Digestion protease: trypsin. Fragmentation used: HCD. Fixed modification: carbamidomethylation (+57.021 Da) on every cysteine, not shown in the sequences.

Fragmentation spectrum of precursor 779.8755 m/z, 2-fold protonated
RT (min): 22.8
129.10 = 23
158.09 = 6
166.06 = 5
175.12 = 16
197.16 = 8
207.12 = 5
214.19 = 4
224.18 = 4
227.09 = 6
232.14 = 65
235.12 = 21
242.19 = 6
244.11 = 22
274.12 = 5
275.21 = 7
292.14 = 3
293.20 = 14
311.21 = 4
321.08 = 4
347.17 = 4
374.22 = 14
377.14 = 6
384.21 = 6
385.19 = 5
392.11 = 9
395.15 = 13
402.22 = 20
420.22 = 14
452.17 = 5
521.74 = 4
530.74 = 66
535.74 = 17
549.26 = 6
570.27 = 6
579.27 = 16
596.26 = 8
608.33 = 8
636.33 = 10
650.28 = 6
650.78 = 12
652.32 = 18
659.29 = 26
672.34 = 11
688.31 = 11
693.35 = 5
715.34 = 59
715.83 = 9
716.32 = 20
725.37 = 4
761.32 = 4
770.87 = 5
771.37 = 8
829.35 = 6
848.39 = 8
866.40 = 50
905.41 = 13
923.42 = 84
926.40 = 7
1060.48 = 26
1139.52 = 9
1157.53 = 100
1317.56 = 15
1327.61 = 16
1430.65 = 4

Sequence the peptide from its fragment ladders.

The precursor, m/z 779.8755 with charge state 2+, has neutral mass 1557.736 Da.

y ions, from the C-terminus, starting at water plus a proton (19.018):
y1 175.12: +156.10 = R
y2 232.14: +57.02 = G
y3 347.17: +115.03 = D
y5 549.26: +202.09 = possibly A + M, or T + T
y ion 866.40: +317.14 = an unassigned stretch
y ion 923.42: +57.02 = G
y ion 1060.48: +137.06 = H
y ion 1157.53: +97.05 = P
y ion 1317.56: +160.03 = C(+57.02)
y ion 1430.65: +113.09 = L/I
Subtract the last y ion from the whole peptide (MH+): 128.09 = K

b fragments, read from the N-terminus, starting with one proton (1.007):
b2 242.19: +241.18 = possibly K + L/I
b3 402.22: +160.03 = C(+57.02)
b5 636.33: +234.11 = possibly A + Y, or F + S, or H + P
b6 693.35: +57.02 = G
b ion 1327.61: +634.26 = an unassigned stretch
MH+ minus water minus the last b ion: 213.12 = possibly G + R, or N + V

What the steps support is KLCPHG[317.14][202.09]DGR; they leave the rest open. L = Leu or Ile.

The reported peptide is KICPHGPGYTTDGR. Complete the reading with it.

317.14: PGY, 317.138 by calculation
202.09: TT, 202.095 by calculation
Whole peptide: calculated 1557.736 Da, measured 1557.736.

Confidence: confident
Peak annotations: y1-NH3 at 158.09, y1 at 175.12, int. PH-CO at 207.12, a2 at 214.19, b2-H2O at 224.18, y2 at 232.14, int. PH at 235.12, b2 at 242.19, int. IC at 274.12, int. PHG at 292.14, y3 at 347.17, a3 at 374.22, b3-H2O at 384.21, b3-NH3 at 385.19, int. CPH at 395.15, b3 at 402.22, int. CPHG at 452.17, y10-H2O^2+ at 521.74, y10^2+ at 530.74, y5 at 549.26, y11-H2O^2+ at 570.27, y11^2+ at 579.27, a5 at 608.33, b5 at 636.33, y12-H2O^2+ at 650.28, y12-NH3^2+ at 650.78, y12^2+ at 659.29, b6 at 693.35, y13^2+ at 715.83, precursor-H2O^2+ at 770.87, precursor-NH3^2+ at 771.37, y8-H2O at 848.39, y8 at 866.40, y9-H2O at 905.41, y9 at 923.42, y10 at 1060.48, y11-H2O at 1139.52, y11 at 1157.53, y12 at 1317.56, b12 at 1327.61, y13 at 1430.65